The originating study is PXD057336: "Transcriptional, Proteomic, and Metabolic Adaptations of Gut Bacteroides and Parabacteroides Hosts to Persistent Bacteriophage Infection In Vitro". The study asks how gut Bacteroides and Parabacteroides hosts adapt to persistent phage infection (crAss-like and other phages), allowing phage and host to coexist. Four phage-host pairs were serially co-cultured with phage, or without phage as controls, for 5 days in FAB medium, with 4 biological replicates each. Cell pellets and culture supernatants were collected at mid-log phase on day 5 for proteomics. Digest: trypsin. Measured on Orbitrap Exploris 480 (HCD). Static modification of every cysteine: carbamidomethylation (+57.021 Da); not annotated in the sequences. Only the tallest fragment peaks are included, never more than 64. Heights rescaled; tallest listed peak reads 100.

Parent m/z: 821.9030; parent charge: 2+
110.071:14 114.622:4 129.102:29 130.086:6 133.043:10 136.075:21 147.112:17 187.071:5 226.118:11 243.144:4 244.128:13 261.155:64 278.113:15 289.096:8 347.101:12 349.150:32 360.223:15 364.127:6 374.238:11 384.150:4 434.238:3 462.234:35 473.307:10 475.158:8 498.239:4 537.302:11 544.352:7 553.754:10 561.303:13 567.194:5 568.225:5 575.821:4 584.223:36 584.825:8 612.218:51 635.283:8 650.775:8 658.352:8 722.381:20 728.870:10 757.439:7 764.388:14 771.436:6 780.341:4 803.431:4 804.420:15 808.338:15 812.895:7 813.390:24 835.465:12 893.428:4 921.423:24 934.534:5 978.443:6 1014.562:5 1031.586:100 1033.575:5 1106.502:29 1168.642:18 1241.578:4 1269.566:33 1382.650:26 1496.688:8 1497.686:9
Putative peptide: DACQHPVIGQYINK
Confidence: very strong
Alternative assignments: none found
Mods: only the fixed ones | Formula: C71H111N21O22S | Monoisotopic mass: 1641.7933 Da | Share of listed intensity explained: 84% | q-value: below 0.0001 | Protein match: Altronate oxidoreductase (uxaB, A0A6N2TWS0) | Position in protein: 305-318
Fragment assignments: y9 (1031.586), y2 (261.155), b5 (612.218), a5 (584.223), int(IGQY) (462.234), b11 (1269.566), int(GQY) (349.150), b10 (1106.502), y1-H2O (129.102), b12 (1382.650), b8 (921.423), prec-NH3++ (813.390), Y immonium (136.075), y6 (722.381), y10 (1168.642), y1 (147.112), b7 (808.338), y13++ (764.388), H immonium (110.071), y2-NH3 (244.128), y7 (835.465), b3 (347.101), y3 (374.238), y4 (537.302), C(cam) immonium (133.043), y12++ (728.870), b10++ (553.754), b13 iso1 (1497.686), y10++ (584.825), b4 (475.158), int(CQ) (289.096), b13 (1496.688), int(PVIGQY) (658.352), b11++ (635.283), prec-H2O++ (812.895), y1-NH3 (130.086), b9 (978.443), b2 (187.071), y9-NH3 (1014.562), y8 (934.534), y2-H2O (243.144), a11 (1241.578), a8 (893.428), a7 (780.341)